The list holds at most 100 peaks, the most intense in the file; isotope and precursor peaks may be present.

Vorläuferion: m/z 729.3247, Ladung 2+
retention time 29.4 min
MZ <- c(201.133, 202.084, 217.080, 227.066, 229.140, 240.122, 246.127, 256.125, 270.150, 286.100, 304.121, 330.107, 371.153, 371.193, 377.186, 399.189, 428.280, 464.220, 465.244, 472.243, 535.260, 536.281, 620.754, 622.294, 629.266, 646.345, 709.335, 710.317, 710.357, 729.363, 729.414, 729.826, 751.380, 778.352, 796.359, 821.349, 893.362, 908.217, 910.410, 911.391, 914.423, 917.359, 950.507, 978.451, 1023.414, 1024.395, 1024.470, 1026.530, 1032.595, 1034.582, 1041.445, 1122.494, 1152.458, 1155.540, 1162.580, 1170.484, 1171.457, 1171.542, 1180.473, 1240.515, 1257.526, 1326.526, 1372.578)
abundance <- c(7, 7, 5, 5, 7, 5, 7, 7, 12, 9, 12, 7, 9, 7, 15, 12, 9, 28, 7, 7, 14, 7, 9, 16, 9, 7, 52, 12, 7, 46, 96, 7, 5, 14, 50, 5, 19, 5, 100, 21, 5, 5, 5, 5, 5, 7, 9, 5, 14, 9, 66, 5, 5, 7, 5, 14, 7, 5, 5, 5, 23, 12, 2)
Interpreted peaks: 464.220 = y4; 535.260 = y5 +A; 622.294 = y6 +S; 709.335 = y7 +S; 796.359 = y8 +S; 910.410 = y9 +N; 1041.445 = y10 +M; 1170.484 = y11 +E; 1257.526 = y12 +S; 629.266 = y12 2+; 778.352 = y8-H2O; 893.362 = y9-NH3; 1023.414 = y10-H2O; 1152.458 = y11-H2O; 1240.515 = y12-NH3; 620.754 = y12-NH3 2+; 1326.526 = y13-H2O; 270.150 = b3-H2O; 399.189 = b4-H2O; 202.084 = internal NS; 217.080 = internal SE
Sequences that fit:
  LSSEMNSSSASMAR | 0.99
Modified residues: none
Elemental formula: C55H96N18O24S2
Theoretical neutral mass: 1456.6286 Da
Share of listed intensity explained: 52%
Bonds covered: 9 of 13
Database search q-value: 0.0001

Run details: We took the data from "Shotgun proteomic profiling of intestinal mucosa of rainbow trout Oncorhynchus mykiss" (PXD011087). The analysed material came from Oncorhynchus mykiss. The sample: material: posterior intestinal mucosa; treatment: mock exposure (sterile tryptic soya broth); time: 3 days post exposure; extract: FASP tryptic digest. Peptides were produced with trypsin as the protease. Measurements were performed with TripleTOF 5600 as the instrument.